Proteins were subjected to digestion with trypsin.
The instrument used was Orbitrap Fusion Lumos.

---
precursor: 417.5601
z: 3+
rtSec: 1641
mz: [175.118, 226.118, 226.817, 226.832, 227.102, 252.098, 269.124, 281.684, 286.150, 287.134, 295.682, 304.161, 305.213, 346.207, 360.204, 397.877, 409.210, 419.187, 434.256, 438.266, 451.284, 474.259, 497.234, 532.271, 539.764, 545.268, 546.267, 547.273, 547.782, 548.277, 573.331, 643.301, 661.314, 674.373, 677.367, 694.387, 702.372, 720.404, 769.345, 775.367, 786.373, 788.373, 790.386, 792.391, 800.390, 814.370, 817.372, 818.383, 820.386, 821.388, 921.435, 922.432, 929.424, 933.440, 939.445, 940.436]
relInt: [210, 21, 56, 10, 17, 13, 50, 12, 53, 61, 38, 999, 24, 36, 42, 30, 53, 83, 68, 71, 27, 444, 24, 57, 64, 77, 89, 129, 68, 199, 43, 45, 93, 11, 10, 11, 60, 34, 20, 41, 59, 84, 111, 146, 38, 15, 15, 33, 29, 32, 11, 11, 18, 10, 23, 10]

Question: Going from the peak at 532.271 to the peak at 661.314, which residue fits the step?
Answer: The interval measures 129.043 and matches glutamate (E), residue mass 129.043.

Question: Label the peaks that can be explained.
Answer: 175.118 = y1 +R; 304.161 = y2 +E; 419.187 = y3 +D; 532.271 = y4 +L; 661.314 = y5 +E; 409.210 = y6++ +R; 434.256 = b1 +[TMTpro]-E; 295.682 = b2++ +R; 360.204 = b3++ +E; 474.259 = b5++ +LD; 286.150 = y2-H2O; 287.134 = y2-NH3; 643.301 = y5-H2O; 800.390 = y6-NH3; 573.331 = b2-NH3; 702.372 = b3-NH3; 305.213 = cleaved tag

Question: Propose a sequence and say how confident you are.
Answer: [TMTpro]-ERELDER, 0.99

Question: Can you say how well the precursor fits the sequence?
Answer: -0.2 ppm, based on a calculated m/z of 417.5602.

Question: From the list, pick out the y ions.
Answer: y1, y2, y3, y4, y5 and y6.

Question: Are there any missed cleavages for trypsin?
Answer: The number of missed sites is 1: after R2.

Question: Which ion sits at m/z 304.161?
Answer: For m/z 304.161, the assignment is y2: the last 2 residues (ER), charge 1+.